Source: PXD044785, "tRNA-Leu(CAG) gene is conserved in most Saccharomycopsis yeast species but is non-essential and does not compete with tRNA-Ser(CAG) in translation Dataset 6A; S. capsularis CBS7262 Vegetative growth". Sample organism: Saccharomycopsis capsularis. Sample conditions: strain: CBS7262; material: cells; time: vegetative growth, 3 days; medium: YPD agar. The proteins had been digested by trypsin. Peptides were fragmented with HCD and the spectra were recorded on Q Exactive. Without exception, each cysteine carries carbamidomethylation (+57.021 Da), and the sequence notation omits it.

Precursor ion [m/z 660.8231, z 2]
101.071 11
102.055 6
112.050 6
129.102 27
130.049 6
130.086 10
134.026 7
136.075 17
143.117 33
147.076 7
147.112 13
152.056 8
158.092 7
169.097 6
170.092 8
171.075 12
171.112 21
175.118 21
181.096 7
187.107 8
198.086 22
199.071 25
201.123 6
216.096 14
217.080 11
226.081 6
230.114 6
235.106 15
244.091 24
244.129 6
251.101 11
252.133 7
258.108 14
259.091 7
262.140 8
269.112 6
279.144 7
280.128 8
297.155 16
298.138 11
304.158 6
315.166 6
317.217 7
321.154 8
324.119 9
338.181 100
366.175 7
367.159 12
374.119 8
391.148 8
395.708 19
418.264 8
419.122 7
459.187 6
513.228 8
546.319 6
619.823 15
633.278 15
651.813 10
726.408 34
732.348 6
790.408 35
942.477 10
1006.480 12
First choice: QSVSEPM[+15.9949]QTGLK
Reliability: 65%
Close rivals: QSVSEP[+15.9949]MQTGLK (prob. 10%); anything else (prob. 25%)
Observed mass: 1319.632 Da
Matched peaks under the best match:
  101.07 a1
  102.06 immonium E
  129.10 y1-H2O
  130.09 y1-NH3
  147.11 y1
  198.09 b2-H2O
  199.07 b2-NH3
  216.10 b2
  297.16 b3-H2O
  298.14 b3-NH3
  315.17 b3
  317.22 y3
  395.71 y7++
  418.26 y4
  513.23 b5-H2O
  546.32 y5
  651.81 p-H2O++
  726.41 y7-CH4SO
  790.41 y7
  942.48 y9-CH4SO
  1006.48 y9